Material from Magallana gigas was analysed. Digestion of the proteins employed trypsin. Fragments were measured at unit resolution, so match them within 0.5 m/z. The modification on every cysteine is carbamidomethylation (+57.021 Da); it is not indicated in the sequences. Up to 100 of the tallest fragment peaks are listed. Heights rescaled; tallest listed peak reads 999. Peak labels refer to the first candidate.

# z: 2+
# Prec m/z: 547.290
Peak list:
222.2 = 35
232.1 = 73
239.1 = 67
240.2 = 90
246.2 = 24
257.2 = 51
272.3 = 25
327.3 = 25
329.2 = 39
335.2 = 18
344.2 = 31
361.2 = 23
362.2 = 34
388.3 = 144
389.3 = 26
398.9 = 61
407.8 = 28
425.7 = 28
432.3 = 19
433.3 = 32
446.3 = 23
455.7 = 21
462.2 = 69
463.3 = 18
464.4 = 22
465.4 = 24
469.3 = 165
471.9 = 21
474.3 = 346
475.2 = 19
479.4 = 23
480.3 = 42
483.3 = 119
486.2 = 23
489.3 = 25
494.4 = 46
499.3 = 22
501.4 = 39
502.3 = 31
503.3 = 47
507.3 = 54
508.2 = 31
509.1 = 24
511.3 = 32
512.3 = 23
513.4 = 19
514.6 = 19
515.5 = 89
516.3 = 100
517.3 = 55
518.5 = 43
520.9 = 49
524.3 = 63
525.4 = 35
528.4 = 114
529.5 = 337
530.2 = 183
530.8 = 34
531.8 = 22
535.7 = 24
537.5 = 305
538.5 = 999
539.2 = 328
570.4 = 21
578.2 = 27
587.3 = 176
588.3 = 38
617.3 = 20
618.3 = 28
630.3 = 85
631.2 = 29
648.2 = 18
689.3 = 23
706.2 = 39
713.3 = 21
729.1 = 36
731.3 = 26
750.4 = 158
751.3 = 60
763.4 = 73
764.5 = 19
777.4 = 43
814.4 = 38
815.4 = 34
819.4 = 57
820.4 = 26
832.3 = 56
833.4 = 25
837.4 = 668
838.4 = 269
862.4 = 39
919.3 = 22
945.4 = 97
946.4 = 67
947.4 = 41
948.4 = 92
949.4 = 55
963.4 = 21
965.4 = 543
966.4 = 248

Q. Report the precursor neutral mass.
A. That works out to 1092.565 Da: (m/z − 1.00728) × 2.

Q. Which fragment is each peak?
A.
232.1: y2 +GR
388.3: y4 +GV
516.3: y5 +Q
587.3: y6 +A
750.4: y7 +Y
837.4: y8 +S
965.4: y9 +Q
483.3: y9²⁺
257.2: b2 +KQ
344.2: b3 +S
507.3: b4 +Y
578.2: b5 +A
763.4: b7 +QG
862.4: b8 +V
819.4: y8-H2O
948.4: y9-NH3
474.3: y9-H2O²⁺
239.1: b2-H2O
240.2: b2-NH3
489.3: b4-H2O
689.3: b6-NH3
538.5: prec-H2O²⁺
539.2: prec-NH3²⁺
389.3: y4+i
588.3: y6+i
751.3: y7+i
764.5: b7+i
838.4: y8+i
949.4: y9-NH3+i
966.4: y9+i

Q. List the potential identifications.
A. KQSYAQGVGR, probability 99%

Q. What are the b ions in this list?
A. b2, b3, b4, b5, b7 and b8.

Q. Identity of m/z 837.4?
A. Peak m/z 837.4 -> y8: the last 8 residues (SYAQGVGR), charge 1+.